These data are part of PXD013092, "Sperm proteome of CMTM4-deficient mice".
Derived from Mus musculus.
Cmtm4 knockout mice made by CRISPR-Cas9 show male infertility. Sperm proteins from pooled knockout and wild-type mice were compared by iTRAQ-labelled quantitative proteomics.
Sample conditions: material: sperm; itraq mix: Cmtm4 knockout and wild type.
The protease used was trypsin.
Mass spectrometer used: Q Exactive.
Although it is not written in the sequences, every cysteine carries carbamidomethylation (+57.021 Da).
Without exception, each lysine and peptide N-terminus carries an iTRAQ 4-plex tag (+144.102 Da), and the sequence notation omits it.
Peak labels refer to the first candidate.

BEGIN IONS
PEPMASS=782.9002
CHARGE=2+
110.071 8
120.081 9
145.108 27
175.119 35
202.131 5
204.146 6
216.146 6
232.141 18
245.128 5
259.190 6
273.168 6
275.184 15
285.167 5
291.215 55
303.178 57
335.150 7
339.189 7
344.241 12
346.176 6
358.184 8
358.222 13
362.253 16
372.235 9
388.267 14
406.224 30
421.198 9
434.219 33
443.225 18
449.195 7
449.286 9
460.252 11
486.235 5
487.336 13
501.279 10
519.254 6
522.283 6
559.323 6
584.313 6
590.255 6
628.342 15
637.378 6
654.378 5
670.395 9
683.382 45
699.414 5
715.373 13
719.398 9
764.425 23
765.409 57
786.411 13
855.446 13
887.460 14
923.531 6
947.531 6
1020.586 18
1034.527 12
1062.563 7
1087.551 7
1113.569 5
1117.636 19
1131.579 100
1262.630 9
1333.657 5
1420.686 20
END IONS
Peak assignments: [(175.12, "y1 +R"), (460.25, "y4 +PST"), (628.34, "y6 +PA"), (715.37, "y7 +S"), (786.41, "y8 +A"), (887.46, "y9 +T"), (1131.58, "y11 +PF"), (1262.63, "y12 +M"), (1333.66, "y13 +A"), (232.14, "b1 +S"), (303.18, "b2 +A"), (434.22, "b3 +M"), (346.18, "y3-17"), (443.23, "y4-17"), (1113.57, "y11-18"), (285.17, "b2-18"), (204.15, "a1"), (275.18, "a2"), (406.22, "a3"), (245.13, "PF internal"), (120.08, "F immonium"), (145.11, "tag ion")]
Match: SAMPFTASPAPSTR - 99%
Modified residues: only the fixed ones
Precursor mass error: +1.4 ppm
Share of listed intensity explained: 46%
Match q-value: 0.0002
Protein match: PDZ and LIM domain protein 1 (Pdlim1, O70400)
Residues: 123-136
Organism: Mus musculus
Residues whose order the peaks leave open: P4-F5, P9-A10, P11-T13